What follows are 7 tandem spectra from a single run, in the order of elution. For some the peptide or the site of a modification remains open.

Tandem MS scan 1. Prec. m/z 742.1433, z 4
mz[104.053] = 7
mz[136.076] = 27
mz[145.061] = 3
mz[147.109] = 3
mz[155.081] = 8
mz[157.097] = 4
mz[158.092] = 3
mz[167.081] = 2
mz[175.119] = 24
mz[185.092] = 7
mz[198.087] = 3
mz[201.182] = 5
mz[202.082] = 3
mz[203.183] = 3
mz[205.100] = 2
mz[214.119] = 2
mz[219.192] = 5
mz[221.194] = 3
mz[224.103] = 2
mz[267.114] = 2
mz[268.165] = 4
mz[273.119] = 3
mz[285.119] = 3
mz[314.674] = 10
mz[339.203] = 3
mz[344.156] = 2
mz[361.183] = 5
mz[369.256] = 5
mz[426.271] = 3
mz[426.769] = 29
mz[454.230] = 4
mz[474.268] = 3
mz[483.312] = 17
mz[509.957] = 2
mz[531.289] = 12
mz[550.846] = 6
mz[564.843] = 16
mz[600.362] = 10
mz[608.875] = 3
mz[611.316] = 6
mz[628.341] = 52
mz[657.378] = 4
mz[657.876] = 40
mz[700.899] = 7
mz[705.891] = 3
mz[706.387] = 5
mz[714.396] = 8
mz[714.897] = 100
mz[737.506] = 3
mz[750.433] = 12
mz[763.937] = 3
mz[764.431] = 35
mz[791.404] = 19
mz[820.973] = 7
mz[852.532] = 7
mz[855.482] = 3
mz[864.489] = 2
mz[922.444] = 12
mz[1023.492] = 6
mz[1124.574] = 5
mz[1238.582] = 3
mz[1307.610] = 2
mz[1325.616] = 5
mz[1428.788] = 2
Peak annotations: {"y1 +R": 175.119, "y3 +AD": 361.183, "y4 +I": 474.268, "y5 +G": 531.289, "y6 +P": 628.341, "y6²⁺": 314.674, "y7 +Y": 791.404, "y8 +M": 922.444, "y9 +T": 1023.492, "y12 +GGT": 1238.582, "y13 +S": 1325.616, "b1 +(+304.21)-K(+304.21)": 737.506, "b1²⁺": 369.256, "b2 +D": 852.532, "b2²⁺": 426.769, "b3²⁺ +L": 483.312, "b4²⁺ +Y": 564.843, "b5²⁺ +A": 600.362, "b6²⁺ +N(+0.98)": 657.876, "b7 +N": 1428.788, "b7²⁺": 714.897, "b8²⁺ +V": 764.431, "b9²⁺ +L": 820.973, "b10²⁺ +S": 864.489, "y1-NH3": 158.092, "y2-NH3": 273.119, "y3-NH3": 344.156, "y6-NH3": 611.316, "y13-H2O": 1307.610, "b7-H2O²⁺": 705.891, "b7-NH3²⁺": 706.387, "b10-H2O²⁺": 855.482, "int. SG": 145.061, "int. PG": 155.081, "int. SGG": 202.082, "int. NV": 214.119, "int. PGI": 268.165, "int. PGIA": 339.203, "int. PGIAD": 454.230, "Imm-M": 104.053, "Imm-Y": 136.076}
Matches:
1) (+304.21)-K(+304.21)DLYAN(+0.98)NVLSGGTTMYPGIADR	75%
2) (+304.21)-K(+304.21)DLYANN(+0.98)VLSGGTTMYPGIADR	20%
Neutral mass: 2964.544 Da

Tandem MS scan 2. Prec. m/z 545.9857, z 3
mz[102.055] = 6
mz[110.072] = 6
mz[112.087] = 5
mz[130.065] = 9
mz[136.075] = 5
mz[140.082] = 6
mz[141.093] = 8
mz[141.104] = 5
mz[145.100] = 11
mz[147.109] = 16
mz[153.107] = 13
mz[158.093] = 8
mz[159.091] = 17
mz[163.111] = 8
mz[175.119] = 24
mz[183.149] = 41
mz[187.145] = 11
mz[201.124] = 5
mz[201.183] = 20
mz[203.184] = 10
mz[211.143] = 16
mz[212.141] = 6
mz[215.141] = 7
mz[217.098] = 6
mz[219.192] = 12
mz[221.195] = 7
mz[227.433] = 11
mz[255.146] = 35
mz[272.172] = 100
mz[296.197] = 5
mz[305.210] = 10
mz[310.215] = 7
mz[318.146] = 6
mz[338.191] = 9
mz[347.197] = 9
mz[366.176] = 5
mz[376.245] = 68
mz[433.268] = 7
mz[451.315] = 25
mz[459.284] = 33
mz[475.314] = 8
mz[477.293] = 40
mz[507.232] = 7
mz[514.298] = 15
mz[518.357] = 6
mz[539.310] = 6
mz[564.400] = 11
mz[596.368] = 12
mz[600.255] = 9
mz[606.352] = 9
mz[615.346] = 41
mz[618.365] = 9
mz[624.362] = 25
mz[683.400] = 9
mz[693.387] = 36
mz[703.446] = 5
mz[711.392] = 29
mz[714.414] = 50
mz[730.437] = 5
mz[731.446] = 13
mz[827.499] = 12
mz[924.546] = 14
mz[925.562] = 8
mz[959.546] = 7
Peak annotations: {"y1 +R": 175.119, "y2 +P": 272.172, "y4 +LE": 514.298, "y5 +T": 615.346, "y6 +V": 714.414, "y7 +I": 827.499, "y8 +P": 924.546, "b1 +(+304.21)-A": 376.245, "b2 +T": 477.293, "b3 +F": 624.362, "b4 +S": 711.392, "y1-NH3": 158.093, "y2-NH3": 255.146, "b2-H2O": 459.284, "b3-H2O": 606.352, "b4-H2O": 693.387, "a3": 596.368, "a4": 683.400, "int. PI-CO": 183.149, "int. TL-CO": 187.145, "int. VT": 201.124, "int. PI": 211.143, "int. TL": 215.141, "Imm-E": 102.055, "Imm-R-NH3": 112.087, "cleaved tag": 305.210}
Matches:
1) (+304.21)-ATFSPIVTLEPR with an M+1 precursor	99%
Monoisotopic mass: 1633.9346 Da | Share of listed intensity explained: 66% | Neutral mass: 1634.935 Da (M+1 peak)

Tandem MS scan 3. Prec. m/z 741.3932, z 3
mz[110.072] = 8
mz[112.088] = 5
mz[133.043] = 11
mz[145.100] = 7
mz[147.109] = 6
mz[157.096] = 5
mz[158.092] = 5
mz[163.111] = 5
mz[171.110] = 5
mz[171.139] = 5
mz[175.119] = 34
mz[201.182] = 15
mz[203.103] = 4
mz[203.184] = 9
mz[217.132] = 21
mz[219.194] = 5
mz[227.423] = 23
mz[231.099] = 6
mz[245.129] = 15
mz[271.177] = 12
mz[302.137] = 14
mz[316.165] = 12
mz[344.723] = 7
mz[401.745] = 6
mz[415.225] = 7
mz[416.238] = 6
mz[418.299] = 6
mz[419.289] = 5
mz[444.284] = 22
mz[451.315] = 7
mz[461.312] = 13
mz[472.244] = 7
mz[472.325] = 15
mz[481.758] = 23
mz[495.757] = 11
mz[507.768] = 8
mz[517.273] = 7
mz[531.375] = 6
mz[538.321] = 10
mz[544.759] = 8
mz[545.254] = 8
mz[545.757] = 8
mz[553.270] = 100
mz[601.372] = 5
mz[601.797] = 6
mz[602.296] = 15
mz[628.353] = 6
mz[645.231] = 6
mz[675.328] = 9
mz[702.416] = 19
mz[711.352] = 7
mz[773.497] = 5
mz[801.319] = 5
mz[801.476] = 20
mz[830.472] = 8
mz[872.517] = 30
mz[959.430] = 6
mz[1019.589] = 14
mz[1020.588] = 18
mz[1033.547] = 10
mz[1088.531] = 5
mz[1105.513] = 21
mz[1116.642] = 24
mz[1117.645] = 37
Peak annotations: {"y1 +R": 175.119, "y4 +ALI": 472.325, "y5 +E": 601.372, "y6 +T": 702.416, "y7 +V": 801.476, "y8 +A": 872.517, "y9 +F": 1019.589, "y10 +P": 1116.642, "b1 +(+304.21)-R": 461.312, "b5": 830.472, "b6²⁺ +C(+57.02)": 495.757, "b7²⁺ +D": 553.270, "b8²⁺ +P": 601.797, "b9²⁺ +F": 675.328, "y1-NH3": 158.092, "y2-NH3": 271.177, "b7-NH3²⁺": 544.759, "int. TE-CO": 203.103, "int. PF-CO": 217.132, "int. TE": 231.099, "int. PF": 245.129, "int. TEA": 302.137, "int. PFA": 316.165, "int. PSANC(+57.02)D": 645.231, "Imm-R-NH3": 112.088, "Imm-C(cam)": 133.043, "b8²⁺ M+1": 602.296, "y9 M+1": 1020.588, "y10 M+1": 1117.645}
Matches:
1) (+304.21)-RPSANC(+57.02)DPFAVTEALIR with an M+1 precursor	99%
Monoisotopic mass: 2220.1628 Da | Share of listed intensity explained: 62% | Source protein: Glutamine synthetase (GLUL, A0A452G2Q3) | Neutral mass: 2221.158 Da (M+1 peak)

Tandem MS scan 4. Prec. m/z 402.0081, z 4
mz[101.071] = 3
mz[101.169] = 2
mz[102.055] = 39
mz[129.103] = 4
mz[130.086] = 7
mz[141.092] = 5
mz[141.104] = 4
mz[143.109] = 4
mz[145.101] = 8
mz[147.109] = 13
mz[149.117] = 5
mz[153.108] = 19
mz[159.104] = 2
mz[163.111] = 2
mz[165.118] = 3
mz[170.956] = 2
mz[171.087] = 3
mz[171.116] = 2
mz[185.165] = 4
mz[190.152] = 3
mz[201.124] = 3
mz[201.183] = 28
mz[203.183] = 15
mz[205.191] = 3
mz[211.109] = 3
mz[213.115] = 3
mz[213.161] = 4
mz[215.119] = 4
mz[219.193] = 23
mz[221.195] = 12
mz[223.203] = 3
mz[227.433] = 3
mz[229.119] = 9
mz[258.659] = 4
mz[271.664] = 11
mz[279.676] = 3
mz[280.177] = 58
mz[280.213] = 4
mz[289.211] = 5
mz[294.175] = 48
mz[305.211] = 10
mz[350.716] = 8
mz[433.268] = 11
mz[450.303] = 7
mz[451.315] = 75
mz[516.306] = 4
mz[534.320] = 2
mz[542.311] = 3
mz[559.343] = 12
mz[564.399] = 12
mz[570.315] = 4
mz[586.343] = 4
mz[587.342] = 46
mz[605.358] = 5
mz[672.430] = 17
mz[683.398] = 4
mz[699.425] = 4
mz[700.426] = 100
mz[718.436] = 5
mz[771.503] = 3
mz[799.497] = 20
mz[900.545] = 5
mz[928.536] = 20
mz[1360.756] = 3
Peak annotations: nothing assigned
Matches: no reliable match
Neutral mass: 1604.003 Da

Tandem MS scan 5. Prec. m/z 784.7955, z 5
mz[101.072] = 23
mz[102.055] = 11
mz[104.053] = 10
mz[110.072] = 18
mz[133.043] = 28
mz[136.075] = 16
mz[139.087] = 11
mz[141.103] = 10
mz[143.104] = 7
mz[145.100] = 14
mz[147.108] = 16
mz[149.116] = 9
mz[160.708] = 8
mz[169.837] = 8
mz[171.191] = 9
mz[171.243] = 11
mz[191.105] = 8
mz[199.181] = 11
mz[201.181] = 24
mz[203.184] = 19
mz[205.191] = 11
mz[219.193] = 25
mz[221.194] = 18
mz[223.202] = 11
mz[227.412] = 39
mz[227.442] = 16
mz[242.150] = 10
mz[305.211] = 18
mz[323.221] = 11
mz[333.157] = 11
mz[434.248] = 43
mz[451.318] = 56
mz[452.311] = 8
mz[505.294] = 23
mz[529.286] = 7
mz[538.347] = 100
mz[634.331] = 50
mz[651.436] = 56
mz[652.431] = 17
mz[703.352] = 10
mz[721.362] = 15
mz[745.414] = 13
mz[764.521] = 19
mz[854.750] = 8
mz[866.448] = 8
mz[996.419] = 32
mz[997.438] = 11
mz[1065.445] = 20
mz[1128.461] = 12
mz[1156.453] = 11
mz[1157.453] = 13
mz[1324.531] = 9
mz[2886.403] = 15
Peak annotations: {"y1 +K(+304.21)": 451.318, "y2 +S": 538.347, "y3 +I": 651.436, "y4 +L": 764.521, "b1 +(+304.21)-E": 434.248, "b2 +A": 505.294, "b3 +E": 634.331, "b4 +S": 721.362, "b6 +C(+57.02)D": 996.419, "b7 +C(+57.02)": 1156.453, "b4-H2O": 703.352, "a7": 1128.461, "int. LQ": 242.150, "int. QGF": 333.157, "Imm-Q": 101.072, "Imm-E": 102.055, "Imm-M": 104.053, "Imm-H": 110.072, "Imm-C(cam)": 133.043, "cleaved tag": 305.211, "b7 M+1": 1157.453}
Matches:
1) (+304.21)-EAESC(+57.02)DC(+57.02)LQGFQLTHSLGGGTGSGMGTLLISK(+304.21)	90%
Monoisotopic mass: 3918.9375 Da | Share of listed intensity explained: 57% | Neutral mass: 3918.941 Da

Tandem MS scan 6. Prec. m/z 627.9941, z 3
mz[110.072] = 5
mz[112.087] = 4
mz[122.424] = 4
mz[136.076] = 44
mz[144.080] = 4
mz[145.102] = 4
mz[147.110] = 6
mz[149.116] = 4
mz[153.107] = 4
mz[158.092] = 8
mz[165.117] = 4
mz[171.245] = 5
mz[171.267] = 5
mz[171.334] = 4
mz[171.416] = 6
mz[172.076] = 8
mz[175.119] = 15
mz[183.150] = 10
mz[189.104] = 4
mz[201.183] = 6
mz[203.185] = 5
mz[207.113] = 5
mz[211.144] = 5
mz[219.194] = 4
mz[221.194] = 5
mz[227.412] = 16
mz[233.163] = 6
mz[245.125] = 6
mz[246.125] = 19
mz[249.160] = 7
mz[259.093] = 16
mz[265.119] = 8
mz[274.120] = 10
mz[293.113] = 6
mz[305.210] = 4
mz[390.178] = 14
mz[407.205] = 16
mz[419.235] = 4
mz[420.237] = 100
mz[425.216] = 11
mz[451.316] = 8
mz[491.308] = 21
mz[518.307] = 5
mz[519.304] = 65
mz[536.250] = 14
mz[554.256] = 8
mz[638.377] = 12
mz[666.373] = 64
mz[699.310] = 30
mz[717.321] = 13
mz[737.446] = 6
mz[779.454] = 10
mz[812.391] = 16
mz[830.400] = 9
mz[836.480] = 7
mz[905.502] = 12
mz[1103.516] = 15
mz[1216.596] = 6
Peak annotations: {"y1 +R": 175.119, "y3 +YS": 425.216, "y4 +E": 554.256, "y5 +Y": 717.321, "y6 +L": 830.400, "y9 +GS(-18.01)F": 1103.516, "y10 +L": 1216.596, "b1 +(+304.21)-D": 420.237, "b2 +V": 519.304, "b3 +F": 666.373, "b4 +L": 779.454, "b5 +G": 836.480, "b6 +S(-18.01)": 905.502, "y1-NH3": 158.092, "y2-NH3": 245.125, "y3-H2O": 407.205, "y4-H2O": 536.250, "y5-H2O": 699.310, "y6-H2O": 812.391, "a2": 491.308, "a3": 638.377, "int. YE-CO": 265.119, "int. GS(-18.01)F": 274.120, "int. YE": 293.113, "Imm-R-NH3": 112.087, "Imm-Y": 136.076, "cleaved tag": 305.210}
Matches:
1) (+304.21)-DVFLGS(-18.01)FLYEYSR	60%
2) (+304.21)-DVFLGSFLYEYS(-18.01)R	15%
3) (+304.21)-DVFLGSFLYE(-18.01)YSR	5%
Neutral mass: 1880.960 Da

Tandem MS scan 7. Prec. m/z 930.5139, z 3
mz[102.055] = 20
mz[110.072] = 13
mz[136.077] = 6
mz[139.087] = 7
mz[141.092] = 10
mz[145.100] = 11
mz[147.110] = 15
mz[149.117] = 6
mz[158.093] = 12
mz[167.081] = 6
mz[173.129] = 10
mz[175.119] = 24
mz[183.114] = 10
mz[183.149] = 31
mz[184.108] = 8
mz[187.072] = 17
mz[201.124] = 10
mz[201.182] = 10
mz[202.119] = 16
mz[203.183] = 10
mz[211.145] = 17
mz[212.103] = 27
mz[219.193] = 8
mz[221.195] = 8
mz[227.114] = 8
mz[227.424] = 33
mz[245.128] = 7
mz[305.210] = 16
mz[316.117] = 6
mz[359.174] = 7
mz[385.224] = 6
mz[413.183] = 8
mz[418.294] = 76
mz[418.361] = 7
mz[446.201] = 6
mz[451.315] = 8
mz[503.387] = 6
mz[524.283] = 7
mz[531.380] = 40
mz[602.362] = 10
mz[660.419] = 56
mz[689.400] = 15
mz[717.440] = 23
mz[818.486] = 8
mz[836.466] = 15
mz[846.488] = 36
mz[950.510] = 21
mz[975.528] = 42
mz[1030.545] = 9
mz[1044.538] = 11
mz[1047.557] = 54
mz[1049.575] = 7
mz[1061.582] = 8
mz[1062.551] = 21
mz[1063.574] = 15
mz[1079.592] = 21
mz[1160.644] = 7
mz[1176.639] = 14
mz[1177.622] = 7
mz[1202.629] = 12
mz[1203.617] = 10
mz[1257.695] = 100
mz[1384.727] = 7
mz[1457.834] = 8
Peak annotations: {"y1 +R": 175.119, "y5": 602.362, "y6 +S": 689.400, "y7 +F": 836.466, "y8 +N": 950.510, "y9 +P": 1047.557, "y9²⁺": 524.283, "y10 +L": 1160.644, "y11 +P": 1257.695, "b1 +(+304.21)-L": 418.294, "b2 +L": 531.380, "b3 +E": 660.419, "b4 +G": 717.440, "b5 +E": 846.488, "b6 +E": 975.528, "b7 +S": 1062.551, "y1-NH3": 158.093, "y3-NH3": 385.224, "y21-NH3²⁺": 1177.622, "a2": 503.387, "int. IS-CO": 173.129, "int. IS-H2O": 183.114, "int. LP-CO": 183.149, "int. PN-CO": 184.108, "int. EG": 187.072, "int. IS": 201.124, "int. LP": 211.145, "int. PN": 212.103, "int. PNF": 359.174, "int. PNFS": 446.201, "Imm-E": 102.055, "cleaved tag": 305.210}
Matches:
1) (+304.21)-LLEGEESRISLPLPNFSSLNLR with an M+1 precursor	99%
Monoisotopic mass: 2787.5437 Da | Share of listed intensity explained: 69% | Source protein: Vimentin (VIM, A0A8C2RX05) | Neutral mass: 2788.520 Da (M+1 peak)

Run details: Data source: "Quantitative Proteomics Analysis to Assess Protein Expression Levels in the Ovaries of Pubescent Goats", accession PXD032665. Sample source (organism): Capra hircus. Sample details: strain: Anhui white goat; material: ovary; itraq mix: prepubertal and pubertal ovaries. Proteolytic enzyme: trypsin. Source instrument: Q Exactive HF.